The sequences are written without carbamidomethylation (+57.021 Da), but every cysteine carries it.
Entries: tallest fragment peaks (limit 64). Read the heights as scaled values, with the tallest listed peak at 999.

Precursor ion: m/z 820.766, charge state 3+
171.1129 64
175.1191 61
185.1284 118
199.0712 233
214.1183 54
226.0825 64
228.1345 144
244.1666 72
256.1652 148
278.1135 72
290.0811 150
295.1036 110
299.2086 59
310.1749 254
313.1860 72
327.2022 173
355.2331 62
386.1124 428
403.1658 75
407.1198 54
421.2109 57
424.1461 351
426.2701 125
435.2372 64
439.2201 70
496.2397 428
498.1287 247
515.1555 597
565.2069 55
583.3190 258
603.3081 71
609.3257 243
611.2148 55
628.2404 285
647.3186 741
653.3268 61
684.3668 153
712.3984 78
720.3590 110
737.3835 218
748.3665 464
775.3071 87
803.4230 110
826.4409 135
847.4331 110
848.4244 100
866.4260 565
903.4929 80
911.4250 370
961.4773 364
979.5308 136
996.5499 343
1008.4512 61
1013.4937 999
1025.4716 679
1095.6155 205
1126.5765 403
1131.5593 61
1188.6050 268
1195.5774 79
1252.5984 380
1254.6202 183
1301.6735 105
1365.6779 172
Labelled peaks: 175.1191 y1; 185.1284 b2; 214.1183 internal-AAA; 228.1345 internal-GGL; 256.1652 b3; 299.2086 a4; 313.1860 internal-AAAV; 327.2022 b4; 426.2701 b5; 435.2372 y3; 583.3190 y5-CH4SO; 647.3186 y5; 684.3668 y6-CH4SO; 712.3984 b8; 748.3665 y6; 826.4409 b10; 847.4331 y7-CH4SO; 911.4250 y7; 961.4773 y8-CH4SO; 996.5499 b12; 1008.4512 y8-NH3; 1025.4716 y8; 1095.6155 b13; 1188.6050 y11-CH4SO; 1195.5774 y10; 1252.5984 y11; 1365.6779 y12
Peptide call: LAAAVTNAGGLGVLGGINYTPDM[Oxidation]LR, very high
Formula: C107H178N30O34S; Share of listed intensity explained: 45%; Backbone bonds with an ion: 16 of 24; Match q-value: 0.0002; Measured neutral mass: 2459.276 Da; Order taken from the database: L1-A2, T6-A8, L11-G12, G16-I17, P21-D22, M23-L24

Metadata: Species of origin: Sordaria macrospora. The sample: material: mycelium; medium: biomalt maize medium (BMM), liquid; time: 3 days growth; extract: anti-TagRFP-T pulldown, in-gel tryptic digest. Digestion was done with trypsin. Tandem mass spectra were obtained on Q Exactive HF. Multiply charged fragments may be listed at their singly charged m/z, since the data were charge-deconvoluted.